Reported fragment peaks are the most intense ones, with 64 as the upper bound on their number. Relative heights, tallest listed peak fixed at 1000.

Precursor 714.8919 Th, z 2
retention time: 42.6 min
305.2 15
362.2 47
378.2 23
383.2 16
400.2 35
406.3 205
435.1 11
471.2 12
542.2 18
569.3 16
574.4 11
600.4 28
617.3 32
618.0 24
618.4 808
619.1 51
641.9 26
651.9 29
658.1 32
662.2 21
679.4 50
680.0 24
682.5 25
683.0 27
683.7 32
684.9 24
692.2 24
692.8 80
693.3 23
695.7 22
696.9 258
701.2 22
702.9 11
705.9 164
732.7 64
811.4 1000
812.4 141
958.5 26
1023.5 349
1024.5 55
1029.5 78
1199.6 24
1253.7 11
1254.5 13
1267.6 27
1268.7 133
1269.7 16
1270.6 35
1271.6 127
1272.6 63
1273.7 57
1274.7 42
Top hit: (+304.21)-TPDPTAAAPAGR
Posterior probability: 99%
Runners-up: none close
Modifications: a TMTpro tag on the N-terminus
Matched intensity: 65%
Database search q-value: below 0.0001
From protein: Integral membrane protein (KY5_4903c, A0A291QDY7)
Observed mass: 1427.769 Da
Stretches of unproven order: P2-D3, P4-A7, P9-R12
Identified fragments: {"378.2": "a1", "383.2": "y4-NH3", "400.2": "y4", "406.3": "b1", "471.2": "y5", "600.4": "b3-H2O", "618.4": "b3", "705.9": "prec-H2O²⁺", "811.4": "y9", "812.4": "y9 iso1", "958.5": "b7", "1023.5": "y11", "1024.5": "y11 iso1", "1029.5": "b8"}

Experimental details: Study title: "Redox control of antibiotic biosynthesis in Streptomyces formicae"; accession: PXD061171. Source species: Streptomyces formicae. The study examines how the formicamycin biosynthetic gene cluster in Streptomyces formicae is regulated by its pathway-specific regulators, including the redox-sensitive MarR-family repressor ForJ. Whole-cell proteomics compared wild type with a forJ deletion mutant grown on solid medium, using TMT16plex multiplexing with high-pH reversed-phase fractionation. The sample: material: whole-cell biomass; medium: SFM agar; time: 5 days growth. Digestion enzyme: trypsin. Mass spectrometer: Orbitrap Eclipse. Fragmentation method: CID. Low-resolution MS/MS; allow 0.5 m/z on fragment masses.